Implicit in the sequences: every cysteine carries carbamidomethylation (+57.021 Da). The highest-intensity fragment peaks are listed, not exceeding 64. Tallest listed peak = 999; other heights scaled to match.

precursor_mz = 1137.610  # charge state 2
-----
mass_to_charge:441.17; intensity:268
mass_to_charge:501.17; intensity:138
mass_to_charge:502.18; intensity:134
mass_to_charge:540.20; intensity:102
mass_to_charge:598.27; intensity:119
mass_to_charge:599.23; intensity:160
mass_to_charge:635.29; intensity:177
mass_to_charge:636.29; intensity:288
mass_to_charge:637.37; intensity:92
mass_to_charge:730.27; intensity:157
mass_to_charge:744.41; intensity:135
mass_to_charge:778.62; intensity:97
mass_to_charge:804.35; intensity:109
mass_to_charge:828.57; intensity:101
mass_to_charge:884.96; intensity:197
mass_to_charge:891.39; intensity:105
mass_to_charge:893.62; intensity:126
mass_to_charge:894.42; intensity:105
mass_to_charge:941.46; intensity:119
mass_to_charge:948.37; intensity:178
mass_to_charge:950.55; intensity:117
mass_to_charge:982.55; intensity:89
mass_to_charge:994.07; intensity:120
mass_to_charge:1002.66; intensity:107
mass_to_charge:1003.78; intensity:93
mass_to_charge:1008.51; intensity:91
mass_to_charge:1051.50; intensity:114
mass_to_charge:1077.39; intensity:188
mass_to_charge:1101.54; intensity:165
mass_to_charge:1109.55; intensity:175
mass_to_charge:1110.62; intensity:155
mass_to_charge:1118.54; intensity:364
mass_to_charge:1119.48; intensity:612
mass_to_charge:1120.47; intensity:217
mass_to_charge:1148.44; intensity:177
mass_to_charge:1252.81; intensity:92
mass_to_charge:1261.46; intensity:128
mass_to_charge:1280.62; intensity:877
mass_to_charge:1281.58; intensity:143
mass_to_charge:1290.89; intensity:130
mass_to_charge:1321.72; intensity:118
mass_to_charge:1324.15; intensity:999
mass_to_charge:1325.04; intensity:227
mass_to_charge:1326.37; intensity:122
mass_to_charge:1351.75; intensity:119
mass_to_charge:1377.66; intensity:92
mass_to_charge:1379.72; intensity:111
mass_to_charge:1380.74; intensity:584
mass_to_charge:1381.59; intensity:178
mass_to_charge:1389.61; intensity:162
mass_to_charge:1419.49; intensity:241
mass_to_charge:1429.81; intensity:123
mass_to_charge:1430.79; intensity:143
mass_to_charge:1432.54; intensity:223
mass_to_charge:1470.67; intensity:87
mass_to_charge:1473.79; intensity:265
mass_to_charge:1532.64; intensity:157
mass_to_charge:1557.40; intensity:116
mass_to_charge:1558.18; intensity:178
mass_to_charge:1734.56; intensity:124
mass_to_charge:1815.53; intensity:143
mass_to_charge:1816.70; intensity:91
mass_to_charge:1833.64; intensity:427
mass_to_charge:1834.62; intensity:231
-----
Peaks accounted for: 441.17 (y_3), 540.20 (y_4), 804.35 (y_6), 891.39 (y_7), 948.37 (y_8), 1077.39 (y_9), 1148.44 (y_10), 1261.46 (y_11), 1419.49 (y_13), 1532.64 (y_14), 994.07 (y_19^2), 1470.67 (b_16), 1109.55 (b_12-NH3), 501.17 (a_6), 1110.62 (b_12-NH3 iso1)
Likeliest peptide: SLSALGNVISALAEGSTYVPYR(+6.02) - 0.99
Modifications: a heavy SILAC label on R22; Chemical formula: C95[13C]6H162N26O33; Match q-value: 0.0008; Taxon: Homo sapiens

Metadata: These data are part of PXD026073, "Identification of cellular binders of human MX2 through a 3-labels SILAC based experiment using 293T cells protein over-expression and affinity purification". Species sampled: Homo sapiens. Recorded for this sample: strain: 293T; material: cell lysate; extract: streptavidin affinity purification. Cleavage enzyme: trypsin. Instrument | LTQ Orbitrap Velos. Fragment m/z values are accurate only to about 0.5.